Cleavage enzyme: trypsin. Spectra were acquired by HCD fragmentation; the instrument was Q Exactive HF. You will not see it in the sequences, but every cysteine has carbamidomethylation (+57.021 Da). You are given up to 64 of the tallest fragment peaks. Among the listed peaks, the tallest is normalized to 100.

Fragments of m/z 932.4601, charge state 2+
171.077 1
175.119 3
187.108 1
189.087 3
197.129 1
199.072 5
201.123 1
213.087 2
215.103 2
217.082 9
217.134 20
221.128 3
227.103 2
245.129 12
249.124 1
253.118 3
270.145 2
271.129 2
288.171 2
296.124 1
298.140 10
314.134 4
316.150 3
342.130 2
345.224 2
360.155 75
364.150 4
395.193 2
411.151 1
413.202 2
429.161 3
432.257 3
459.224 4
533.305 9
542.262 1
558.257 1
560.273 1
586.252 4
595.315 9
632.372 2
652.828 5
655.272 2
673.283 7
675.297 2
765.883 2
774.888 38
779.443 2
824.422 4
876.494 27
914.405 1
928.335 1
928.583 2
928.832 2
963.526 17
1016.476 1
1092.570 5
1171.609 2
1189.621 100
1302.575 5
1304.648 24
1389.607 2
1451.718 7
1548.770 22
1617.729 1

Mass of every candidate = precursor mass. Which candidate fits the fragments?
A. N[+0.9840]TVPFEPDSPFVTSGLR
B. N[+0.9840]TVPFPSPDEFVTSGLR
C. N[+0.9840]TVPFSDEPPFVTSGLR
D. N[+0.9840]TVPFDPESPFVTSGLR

Candidate D: N[+0.9840]TVPFDPESPFVTSGLR. Matches among the b and y ions: 18 for A, 16 for B, 17 for C and 22 for D.

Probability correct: 98%
Ion assignments:
y1	175.119
a2	189.087
VP internal	197.129
b2-H2O	199.072
TV internal	201.123
DP internal	213.087
b2	217.082
PF-CO internal	217.134
PE internal	227.103
PF internal	245.129
PES-H2O internal	296.124
b3-H2O	298.140
PES internal	314.134
b3	316.150
DPE internal	342.130
y3	345.224
PFD internal	360.155
b4-H2O	395.193
b4	413.202
DPES internal	429.161
y4	432.257
VPFD internal	459.224
y5	533.305
b5-H2O	542.262
PESPF internal	558.257
b5	560.273
PFDPE internal	586.252
y11^2	595.315
y6	632.372
y12^2	652.828
PFDPES internal	673.283
b6	675.297
y14-H2O^2	765.883
y14^2	774.888
y7	779.443
y15^2	824.422
y8	876.494
y9	963.526
y10	1092.570
y11-H2O	1171.609
y11	1189.621
y12	1304.648
y13	1451.718
y14	1548.770